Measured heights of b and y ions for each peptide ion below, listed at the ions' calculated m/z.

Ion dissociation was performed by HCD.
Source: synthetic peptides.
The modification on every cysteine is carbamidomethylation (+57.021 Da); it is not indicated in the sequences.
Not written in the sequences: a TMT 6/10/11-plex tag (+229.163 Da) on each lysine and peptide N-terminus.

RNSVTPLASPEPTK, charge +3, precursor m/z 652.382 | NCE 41
x:239.165 | int:1 | assignment:y2++
x:250.661 | int:1 | assignment:b2++
x:287.692 | int:17 | assignment:y3++
x:294.177 | int:10 | assignment:b3++
x:343.711 | int:4 | assignment:b4++
x:376.276 | int:38 | assignment:y1
x:386.271 | int:4 | assignment:b1
x:394.235 | int:15 | assignment:b5++
x:442.761 | int:17 | assignment:b6++
x:477.323 | int:31 | assignment:y2
x:499.303 | int:33 | assignment:b7++
x:500.314 | int:5 | assignment:b2
x:534.822 | int:17 | assignment:b8++
x:574.376 | int:100 | assignment:y3
x:578.338 | int:5 | assignment:b9++
x:587.346 | int:3 | assignment:b3
x:686.415 | int:6 | assignment:b4
x:703.419 | int:8 | assignment:y4
x:787.462 | int:7 | assignment:b5
x:800.472 | int:15 | assignment:y5
x:884.515 | int:1 | assignment:b6
x:887.504 | int:4 | assignment:y6
x:958.541 | int:2 | assignment:y7
x:997.599 | int:5 | assignment:b7
x:1068.636 | int:3 | assignment:b8
x:1155.668 | int:2 | assignment:b9

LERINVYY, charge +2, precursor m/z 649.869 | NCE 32
x:182.081 | int:21 | assignment:y1
x:343.254 | int:13 | assignment:b1
x:345.145 | int:46 | assignment:y2
x:371.245 | int:3 | assignment:b4++
x:428.266 | int:39 | assignment:b5++
x:472.297 | int:17 | assignment:b2
x:477.800 | int:51 | assignment:b6++
x:559.332 | int:100 | assignment:b7++
x:628.398 | int:7 | assignment:b3
x:741.482 | int:4 | assignment:b4
x:827.441 | int:18 | assignment:y6
x:855.525 | int:11 | assignment:b5
x:954.593 | int:17 | assignment:b6
x:956.484 | int:13 | assignment:y7
x:1117.657 | int:7 | assignment:b7

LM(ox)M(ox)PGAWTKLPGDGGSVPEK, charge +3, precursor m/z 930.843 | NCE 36
x:343.254 | int:23 | assignment:b1
x:376.276 | int:30 | assignment:y1
x:490.290 | int:9 | assignment:b2
x:505.318 | int:2 | assignment:y2
x:586.311 | int:4 | assignment:y10++
x:602.371 | int:100 | assignment:y3
x:637.325 | int:3 | assignment:b3
x:701.440 | int:7 | assignment:y4
x:753.914 | int:4 | assignment:b9++
x:788.472 | int:4 | assignment:y5
x:810.456 | int:4 | assignment:b10++
x:821.482 | int:5 | assignment:y12++
x:845.493 | int:4 | assignment:y6
x:862.436 | int:2 | assignment:b6
x:872.006 | int:3 | assignment:y13++
x:887.493 | int:2 | assignment:b12++
x:902.514 | int:38 | assignment:y7
x:945.007 | int:2 | assignment:b13++
x:965.046 | int:2 | assignment:y14++
x:1000.565 | int:4 | assignment:y15++
x:1017.541 | int:7 | assignment:y8
x:1029.075 | int:1 | assignment:y16++
x:1074.563 | int:5 | assignment:y9
x:1077.602 | int:16 | assignment:y17++
x:1171.616 | int:46 | assignment:y10
x:1284.700 | int:6 | assignment:y11

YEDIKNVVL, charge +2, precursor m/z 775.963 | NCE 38
x:231.170 | int:6 | assignment:y2
x:393.234 | int:19 | assignment:b1
x:522.276 | int:16 | assignment:b2
x:554.326 | int:22 | assignment:b5++
x:611.348 | int:100 | assignment:b6++
x:637.303 | int:71 | assignment:b3
x:660.882 | int:76 | assignment:b7++
x:710.416 | int:39 | assignment:b8++
x:750.387 | int:12 | assignment:b4
x:801.540 | int:10 | assignment:y5
x:914.624 | int:14 | assignment:y6
x:1029.651 | int:4 | assignment:y7
x:1158.693 | int:5 | assignment:y8
x:1221.688 | int:1 | assignment:b6

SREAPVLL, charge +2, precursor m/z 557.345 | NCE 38
x:132.102 | int:11 | assignment:y1
x:245.186 | int:31 | assignment:y2
x:337.195 | int:17 | assignment:b4++
x:385.722 | int:51 | assignment:b5++
x:435.256 | int:100 | assignment:b6++
x:441.307 | int:4 | assignment:y4
x:473.303 | int:4 | assignment:b2
x:491.798 | int:79 | assignment:b7++
x:512.344 | int:2 | assignment:y5
x:602.346 | int:4 | assignment:b3
x:673.383 | int:6 | assignment:b4
x:770.436 | int:3 | assignment:b5
x:797.488 | int:1 | assignment:y7
x:869.504 | int:33 | assignment:b6
x:982.588 | int:5 | assignment:b7

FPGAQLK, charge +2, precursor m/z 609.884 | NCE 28
x:376.276 | int:13 | assignment:y1
x:377.239 | int:100 | assignment:b1
x:421.768 | int:26 | assignment:y6++
x:474.291 | int:1 | assignment:b2
x:489.360 | int:8 | assignment:y2
x:531.313 | int:3 | assignment:b3
x:602.350 | int:4 | assignment:b4
x:617.418 | int:6 | assignment:y3
x:688.456 | int:2 | assignment:y4
x:730.409 | int:4 | assignment:b5
x:745.477 | int:5 | assignment:y5
x:842.530 | int:84 | assignment:y6

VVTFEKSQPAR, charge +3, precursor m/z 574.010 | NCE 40
x:172.108 | int:3 | assignment:y3++
x:175.119 | int:100 | assignment:y1
x:246.156 | int:3 | assignment:y2
x:329.239 | int:37 | assignment:b1
x:343.209 | int:19 | assignment:y3
x:428.307 | int:24 | assignment:b2
x:458.282 | int:21 | assignment:y6++
x:471.267 | int:6 | assignment:y4
x:522.804 | int:4 | assignment:y7++
x:529.355 | int:25 | assignment:b3
x:558.299 | int:10 | assignment:y5
x:581.865 | int:22 | assignment:b6++
x:596.338 | int:9 | assignment:y8++
x:625.381 | int:16 | assignment:b7++
x:646.862 | int:21 | assignment:y9++
x:676.423 | int:15 | assignment:b4
x:689.411 | int:31 | assignment:b8++
x:696.396 | int:34 | assignment:y10++
x:737.937 | int:3 | assignment:b9++
x:773.456 | int:13 | assignment:b10++
x:805.466 | int:15 | assignment:b5
x:1044.600 | int:6 | assignment:y7
x:1191.668 | int:7 | assignment:y8
x:1292.716 | int:9 | assignment:y9
x:1391.784 | int:9 | assignment:y10